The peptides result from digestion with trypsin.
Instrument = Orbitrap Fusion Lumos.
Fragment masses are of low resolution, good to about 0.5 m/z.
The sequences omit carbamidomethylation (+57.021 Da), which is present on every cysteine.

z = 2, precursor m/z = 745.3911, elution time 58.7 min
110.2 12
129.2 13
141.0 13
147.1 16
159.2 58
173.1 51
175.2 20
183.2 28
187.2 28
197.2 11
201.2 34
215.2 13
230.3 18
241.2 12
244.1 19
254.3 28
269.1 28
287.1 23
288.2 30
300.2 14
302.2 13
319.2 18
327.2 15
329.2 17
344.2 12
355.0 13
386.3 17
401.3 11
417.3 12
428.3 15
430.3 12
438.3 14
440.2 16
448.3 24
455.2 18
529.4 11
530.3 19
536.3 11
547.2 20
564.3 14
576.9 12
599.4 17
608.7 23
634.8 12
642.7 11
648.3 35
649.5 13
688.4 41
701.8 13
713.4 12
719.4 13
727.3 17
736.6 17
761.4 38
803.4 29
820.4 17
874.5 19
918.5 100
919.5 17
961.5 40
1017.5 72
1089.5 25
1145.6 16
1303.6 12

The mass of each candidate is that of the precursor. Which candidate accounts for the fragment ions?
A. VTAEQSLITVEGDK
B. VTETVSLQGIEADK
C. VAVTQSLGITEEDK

A, namely VTAEQSLITVEGDK.

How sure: 99%
Identified fragments: y1 = 147.1, y3 = 319.2, y4 = 448.3, y5 = 547.2, y6 = 648.3, y7 = 761.4, y8 = 874.5, y9 = 961.5, y10 = 1089.5, b2 = 201.2, b4 = 401.3, b5 = 529.4, y3-17 = 302.2, b6-17 = 599.4, a2 = 173.1, a3 or y2-18 = 244.1, precursor-18^2 = 736.6, y6 iso1 = 649.5